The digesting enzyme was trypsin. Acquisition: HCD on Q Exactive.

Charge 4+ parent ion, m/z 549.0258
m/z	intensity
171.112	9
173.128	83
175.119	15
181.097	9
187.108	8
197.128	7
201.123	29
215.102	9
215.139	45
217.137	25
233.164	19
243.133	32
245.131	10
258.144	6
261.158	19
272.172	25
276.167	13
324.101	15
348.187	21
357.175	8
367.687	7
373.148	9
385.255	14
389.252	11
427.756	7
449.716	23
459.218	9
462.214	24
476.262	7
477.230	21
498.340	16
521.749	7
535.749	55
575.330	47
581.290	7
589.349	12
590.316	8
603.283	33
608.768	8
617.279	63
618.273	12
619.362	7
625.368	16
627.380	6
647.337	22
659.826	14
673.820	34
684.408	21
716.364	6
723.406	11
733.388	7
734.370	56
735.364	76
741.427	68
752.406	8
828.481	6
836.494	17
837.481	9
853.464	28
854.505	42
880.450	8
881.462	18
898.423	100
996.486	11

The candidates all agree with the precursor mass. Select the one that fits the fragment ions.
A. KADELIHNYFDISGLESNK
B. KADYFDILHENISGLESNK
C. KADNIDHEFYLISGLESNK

Final answer: C, KADNIDHEFYLISGLESNK. The b and y ion matches total 8 for A, 8 for B and 11 for C.

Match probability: 99%
Fragment matches:
ion	m/z
int ISG	258.144
y2	261.158
y3	348.187
y7++	367.687
y4-H2O	459.218
b8++	462.214
y4	477.230
b9++	535.749
y5	590.316
b10-NH3++	608.768
b10++	617.279
y6	647.337
b11++	673.820
y7-H2O	716.364
y7	734.370
Probable second peptide in the scan: SLYC[Carbamidomethyl]WLTR (2+), giving y1 175.119, b2 201.123, y2 276.167, y3 389.252, y4 575.330, y5 735.364, y6 898.423